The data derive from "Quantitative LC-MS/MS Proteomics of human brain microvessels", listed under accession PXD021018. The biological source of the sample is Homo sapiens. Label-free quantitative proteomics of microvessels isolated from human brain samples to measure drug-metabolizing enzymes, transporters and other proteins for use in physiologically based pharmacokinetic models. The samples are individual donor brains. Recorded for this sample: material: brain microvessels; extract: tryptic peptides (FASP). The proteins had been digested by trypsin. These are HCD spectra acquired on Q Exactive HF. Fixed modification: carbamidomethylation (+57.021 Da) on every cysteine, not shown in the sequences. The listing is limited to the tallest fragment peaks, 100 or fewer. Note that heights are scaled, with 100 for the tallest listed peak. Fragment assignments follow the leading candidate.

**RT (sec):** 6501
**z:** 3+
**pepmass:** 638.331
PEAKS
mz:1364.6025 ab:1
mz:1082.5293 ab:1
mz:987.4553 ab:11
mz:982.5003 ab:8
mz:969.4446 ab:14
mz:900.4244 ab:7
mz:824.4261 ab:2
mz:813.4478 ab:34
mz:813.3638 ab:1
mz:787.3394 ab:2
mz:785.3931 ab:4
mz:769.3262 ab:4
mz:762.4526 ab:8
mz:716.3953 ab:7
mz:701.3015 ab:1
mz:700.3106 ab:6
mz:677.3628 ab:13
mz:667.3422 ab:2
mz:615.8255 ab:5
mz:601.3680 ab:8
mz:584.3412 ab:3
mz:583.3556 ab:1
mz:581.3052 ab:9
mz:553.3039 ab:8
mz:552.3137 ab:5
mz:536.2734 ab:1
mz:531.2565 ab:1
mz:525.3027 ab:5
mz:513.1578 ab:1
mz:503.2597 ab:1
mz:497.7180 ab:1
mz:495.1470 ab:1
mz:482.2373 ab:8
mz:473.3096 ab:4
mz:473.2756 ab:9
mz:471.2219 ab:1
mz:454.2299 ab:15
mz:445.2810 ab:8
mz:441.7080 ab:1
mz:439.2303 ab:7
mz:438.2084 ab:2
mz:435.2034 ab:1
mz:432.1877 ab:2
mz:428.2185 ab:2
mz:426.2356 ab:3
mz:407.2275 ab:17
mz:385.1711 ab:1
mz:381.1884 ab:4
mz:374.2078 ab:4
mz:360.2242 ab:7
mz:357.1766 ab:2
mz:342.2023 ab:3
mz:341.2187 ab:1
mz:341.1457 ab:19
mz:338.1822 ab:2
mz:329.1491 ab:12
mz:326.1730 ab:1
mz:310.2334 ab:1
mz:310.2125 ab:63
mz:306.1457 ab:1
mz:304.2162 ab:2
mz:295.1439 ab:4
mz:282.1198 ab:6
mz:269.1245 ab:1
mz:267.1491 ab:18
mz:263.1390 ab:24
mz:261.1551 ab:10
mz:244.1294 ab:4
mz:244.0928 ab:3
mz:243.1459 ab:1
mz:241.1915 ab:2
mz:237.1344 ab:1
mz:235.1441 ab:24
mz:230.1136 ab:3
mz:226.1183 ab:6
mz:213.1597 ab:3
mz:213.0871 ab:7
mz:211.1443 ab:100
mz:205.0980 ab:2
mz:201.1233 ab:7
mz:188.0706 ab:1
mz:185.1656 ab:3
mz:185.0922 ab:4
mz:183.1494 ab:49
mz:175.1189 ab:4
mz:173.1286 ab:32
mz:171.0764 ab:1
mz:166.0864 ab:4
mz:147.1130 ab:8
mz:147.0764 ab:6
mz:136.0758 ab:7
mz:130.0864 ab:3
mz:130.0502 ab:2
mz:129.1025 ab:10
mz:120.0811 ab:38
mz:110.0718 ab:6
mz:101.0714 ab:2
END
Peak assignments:
imm Q: 101.0714
imm H: 110.0718
imm F: 120.0811
y1-18: 129.1025
y1-17: 130.0864
y1: 147.1130
a2: 173.1286
b2: 201.1233
y2-18: 243.1459
y2-17: 244.1294
y2: 261.1551
int SGH: 282.1198
int LPD: 326.1730
int PDQ: 341.1457
int QLV: 341.2187
int DQL: 357.1766
y3: 360.2242
int SGHV: 381.1884
y7(2+): 407.2275
b9-18(2+): 441.7080
int LPDQ: 454.2299
y4: 473.3096
b5: 482.2373
b6: 581.3052
y5-17: 584.3412
y5: 601.3680
int PDQLVN: 667.3422
y6: 716.3953
b8: 785.3931
y7: 813.4478
b9: 900.4244
b10-18: 969.4446
b10: 987.4553
b11-18: 1082.5293
Possible identities: {"SLSGHVGFDSLPDQLVNK": 0.99}
Molecular formula: C84H133N23O28 | Calculated mass: 1911.9690 Da | Explained intensity: 39% | Backbone bonds with an ion: 13 of 17 | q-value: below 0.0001 | Protein match: Septin-11 (SEPTIN11, Q9NVA2) | Protein positions: 17-34 | Protein's organism: Homo sapiens | Residues whose order the peaks leave open: S1-L2, S3-H5, G7-F8